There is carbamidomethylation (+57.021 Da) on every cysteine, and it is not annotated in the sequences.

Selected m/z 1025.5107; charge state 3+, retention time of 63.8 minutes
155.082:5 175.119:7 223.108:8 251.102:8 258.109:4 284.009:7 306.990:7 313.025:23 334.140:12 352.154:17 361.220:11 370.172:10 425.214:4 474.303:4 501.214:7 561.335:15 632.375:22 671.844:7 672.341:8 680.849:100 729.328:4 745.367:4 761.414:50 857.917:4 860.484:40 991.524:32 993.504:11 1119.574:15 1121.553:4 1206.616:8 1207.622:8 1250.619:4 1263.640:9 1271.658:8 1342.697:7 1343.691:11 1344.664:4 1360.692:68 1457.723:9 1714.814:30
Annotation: {"175.119": "y1", "361.220": "y3", "474.303": "y4", "561.335": "y5", "632.375": "y6", "761.414": "y7", "860.484": "y8", "991.524": "y9", "1119.574": "y10", "1206.616": "y11", "1263.640": "y12", "1360.692": "y13", "680.849": "y13^2+", "745.367": "y14^2+", "251.102": "b2", "352.154": "b3", "1271.658": "b12", "1342.697": "b13", "1457.723": "b14", "1714.814": "b16", "857.917": "b16^2+", "672.341": "y13-NH3^2+", "334.140": "b3-H2O", "223.108": "a2", "155.082": "int. PG", "258.109": "int. QE", "370.172": "int. PGSQ", "501.214": "int. PGSQM", "1207.622": "y11 M+1", "1343.691": "b13 M+1"}
Call: SYTIGLGLHSLEADQEPGSQMVEASLSVR - confident
Precursor mass error: +2.5 ppm | Share of listed intensity explained: 88% | Taxon: Homo sapiens | Precursor neutral mass: 3073.510 Da | Order not shown by the fragments: S1-Y2, I4-E12, S27-V28

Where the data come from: This sample is of Homo sapiens origin. Fragmented by HCD.